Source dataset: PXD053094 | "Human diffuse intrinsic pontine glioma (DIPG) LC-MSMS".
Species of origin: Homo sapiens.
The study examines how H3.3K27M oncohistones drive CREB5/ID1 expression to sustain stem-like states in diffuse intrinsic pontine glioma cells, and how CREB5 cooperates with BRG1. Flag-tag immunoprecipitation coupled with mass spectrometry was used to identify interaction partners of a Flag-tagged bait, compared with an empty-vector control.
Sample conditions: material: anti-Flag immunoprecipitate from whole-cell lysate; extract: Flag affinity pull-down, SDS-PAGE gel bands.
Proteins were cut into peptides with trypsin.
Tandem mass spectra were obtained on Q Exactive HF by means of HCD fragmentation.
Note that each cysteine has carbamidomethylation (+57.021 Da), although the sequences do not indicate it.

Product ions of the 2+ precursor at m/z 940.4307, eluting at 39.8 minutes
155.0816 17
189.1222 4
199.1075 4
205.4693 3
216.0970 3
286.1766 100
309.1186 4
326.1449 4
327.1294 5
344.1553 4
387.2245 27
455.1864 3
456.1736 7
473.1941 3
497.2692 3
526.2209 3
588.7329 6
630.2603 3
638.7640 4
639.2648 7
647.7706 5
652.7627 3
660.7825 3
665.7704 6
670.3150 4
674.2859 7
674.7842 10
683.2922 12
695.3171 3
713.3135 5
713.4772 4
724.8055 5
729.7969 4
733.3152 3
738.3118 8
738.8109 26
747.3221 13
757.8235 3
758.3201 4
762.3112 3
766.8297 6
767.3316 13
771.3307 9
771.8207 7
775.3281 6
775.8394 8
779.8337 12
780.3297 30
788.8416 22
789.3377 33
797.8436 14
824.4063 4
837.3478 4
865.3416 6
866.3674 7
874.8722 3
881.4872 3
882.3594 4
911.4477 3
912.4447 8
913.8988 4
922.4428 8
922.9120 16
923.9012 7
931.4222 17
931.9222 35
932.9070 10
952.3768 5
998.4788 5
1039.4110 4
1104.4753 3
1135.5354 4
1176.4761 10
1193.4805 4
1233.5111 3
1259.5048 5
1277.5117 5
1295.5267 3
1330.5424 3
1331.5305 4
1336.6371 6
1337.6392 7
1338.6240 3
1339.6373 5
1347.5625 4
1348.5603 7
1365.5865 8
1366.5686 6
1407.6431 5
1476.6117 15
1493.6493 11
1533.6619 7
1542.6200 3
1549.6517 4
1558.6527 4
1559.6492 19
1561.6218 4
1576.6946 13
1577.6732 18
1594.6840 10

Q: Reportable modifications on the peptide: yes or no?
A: No modification to report.

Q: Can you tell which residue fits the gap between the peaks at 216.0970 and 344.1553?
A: The difference is 128.0583, which corresponds to glutamine (Q), residue mass 128.0586.

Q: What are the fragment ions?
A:
mz,ion
189.1222,y2 +GI
286.1766,y3 +P
387.2245,y4 +T
911.4477,y9
998.4788,y10 +S
1135.5354,y11 +H
1336.6371,y13 +SN
1407.6431,y14 +A
216.0970,b2 +QS
344.1553,b3 +Q
473.1941,b4 +E
882.3594,b8
1193.4805,b11 +SSH
647.7706,b12²⁺ +T
1365.5865,b13 +A
683.2922,b13²⁺
1493.6493,b14 +Q
747.3221,b14²⁺
1594.6840,b15 +T
797.8436,b15²⁺
874.8722,b17²⁺ +PG
497.2692,y5-H2O
695.3171,y14-H2O²⁺
326.1449,b3-H2O
327.1294,b3-NH3
455.1864,b4-H2O
456.1736,b4-NH3
526.2209,b5-H2O
865.3416,b8-NH3
952.3768,b9-NH3
1039.4110,b10-NH3
1176.4761,b11-NH3
588.7329,b11-NH3²⁺
1277.5117,b12-NH3
638.7640,b12-H2O²⁺
639.2648,b12-NH3²⁺
1347.5625,b13-H2O
1348.5603,b13-NH3
674.2859,b13-H2O²⁺
674.7842,b13-NH3²⁺
1476.6117,b14-NH3
738.3118,b14-H2O²⁺
738.8109,b14-NH3²⁺
1576.6946,b15-H2O
1577.6732,b15-NH3
788.8416,b15-H2O²⁺
789.3377,b15-NH3²⁺
866.3674,b17-NH3²⁺
931.4222,parent-H2O²⁺
931.9222,parent-NH3²⁺
155.0816,int(PG)
199.1075,int(TP)
1337.6392,y13 isotope

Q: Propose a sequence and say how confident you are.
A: QSQEASNHSSHTAQTPGI
Conf.: 0.99
Other possibilities: -

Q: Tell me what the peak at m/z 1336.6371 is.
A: Ion: y13. m/z: 1336.6371. Corresponds to the last 13 residues (SNHSSHTAQTPGI), charge 1+.